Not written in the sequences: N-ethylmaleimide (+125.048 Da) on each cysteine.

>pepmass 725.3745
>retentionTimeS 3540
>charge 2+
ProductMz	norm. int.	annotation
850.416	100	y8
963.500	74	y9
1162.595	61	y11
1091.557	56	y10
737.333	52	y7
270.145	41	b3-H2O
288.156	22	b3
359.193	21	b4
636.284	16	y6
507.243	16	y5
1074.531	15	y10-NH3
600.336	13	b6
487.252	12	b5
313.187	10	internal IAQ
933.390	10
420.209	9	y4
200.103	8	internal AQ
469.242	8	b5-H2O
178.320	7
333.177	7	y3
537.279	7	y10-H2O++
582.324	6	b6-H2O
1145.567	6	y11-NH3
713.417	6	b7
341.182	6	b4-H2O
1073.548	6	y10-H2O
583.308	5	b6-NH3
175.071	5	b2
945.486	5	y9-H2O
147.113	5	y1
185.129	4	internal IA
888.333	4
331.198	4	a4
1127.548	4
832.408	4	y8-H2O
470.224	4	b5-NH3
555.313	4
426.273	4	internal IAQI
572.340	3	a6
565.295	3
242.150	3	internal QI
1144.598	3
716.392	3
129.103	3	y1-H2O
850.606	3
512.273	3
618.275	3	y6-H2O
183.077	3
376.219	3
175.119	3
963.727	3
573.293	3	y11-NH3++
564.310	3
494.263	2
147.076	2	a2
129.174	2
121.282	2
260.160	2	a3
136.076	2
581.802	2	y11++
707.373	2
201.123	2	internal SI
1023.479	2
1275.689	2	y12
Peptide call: SSIAQILTESSGEK
Assignment confidence: firm
Chemical formula: C60H104N16O25; Error: -1.0 ppm; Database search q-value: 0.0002; Precursor neutral mass: 1448.734 Da; Residues whose order the peaks leave open: G12-E13

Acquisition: The study's record names Yarrowia lipolytica and Rhodotorula toruloides. The sample: strain: IFO0880; material: cells; method: label-free data-dependent acquisition, Orbitrap Fusion Lumos. The proteins were cleaved with trypsin. Fragmented by HCD.